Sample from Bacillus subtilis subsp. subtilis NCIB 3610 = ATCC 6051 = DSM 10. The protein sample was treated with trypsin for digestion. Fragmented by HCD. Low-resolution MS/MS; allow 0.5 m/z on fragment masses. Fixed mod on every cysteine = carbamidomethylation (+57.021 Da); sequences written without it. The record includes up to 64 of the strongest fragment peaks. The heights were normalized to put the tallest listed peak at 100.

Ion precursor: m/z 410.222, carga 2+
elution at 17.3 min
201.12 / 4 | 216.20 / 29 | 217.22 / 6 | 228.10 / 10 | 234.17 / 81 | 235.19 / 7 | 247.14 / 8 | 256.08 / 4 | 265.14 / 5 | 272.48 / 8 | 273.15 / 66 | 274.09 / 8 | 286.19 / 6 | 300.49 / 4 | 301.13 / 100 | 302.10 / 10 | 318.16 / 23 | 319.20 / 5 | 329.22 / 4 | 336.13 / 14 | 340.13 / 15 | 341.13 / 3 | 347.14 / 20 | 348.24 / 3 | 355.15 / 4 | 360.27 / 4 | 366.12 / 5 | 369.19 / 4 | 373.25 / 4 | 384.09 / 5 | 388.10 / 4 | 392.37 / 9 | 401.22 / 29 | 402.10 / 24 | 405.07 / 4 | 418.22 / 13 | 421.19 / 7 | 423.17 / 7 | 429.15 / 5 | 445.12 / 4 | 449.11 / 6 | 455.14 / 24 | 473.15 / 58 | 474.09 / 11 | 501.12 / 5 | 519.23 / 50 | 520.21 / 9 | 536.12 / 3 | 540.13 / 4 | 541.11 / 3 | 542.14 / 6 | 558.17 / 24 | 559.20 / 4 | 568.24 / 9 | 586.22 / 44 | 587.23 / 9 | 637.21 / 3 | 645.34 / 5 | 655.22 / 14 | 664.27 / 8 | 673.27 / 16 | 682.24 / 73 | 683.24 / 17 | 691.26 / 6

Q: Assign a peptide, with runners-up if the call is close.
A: HYTALSK, probability 99%

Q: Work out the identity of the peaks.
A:
234.17,y2
273.15,a2
301.13,b2
329.22,y3-H2O
347.14,y3
384.09,b3-H2O
402.10,b3
418.22,y4
445.12,a4
455.14,b4-H2O
473.15,b4
474.09,b4 isotope
519.23,y5
520.21,y5 isotope
568.24,b5-H2O
586.22,b5
587.23,b5 isotope
655.22,b6-H2O
664.27,y6-H2O
673.27,b6
682.24,y6
683.24,y6 isotope

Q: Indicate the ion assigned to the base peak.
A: The peak at m/z 301.13 comes from b2, that is, the first 2 residues (HY), charge 1+.

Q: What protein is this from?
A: Probable glycine dehydrogenase (decarboxylating) subunit 2 (gcvPB, P54377), residues 59 to 65.

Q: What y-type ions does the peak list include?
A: y2, y3, y4, y5 and y6.

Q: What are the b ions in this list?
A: b2, b3, b4, b5 and b6.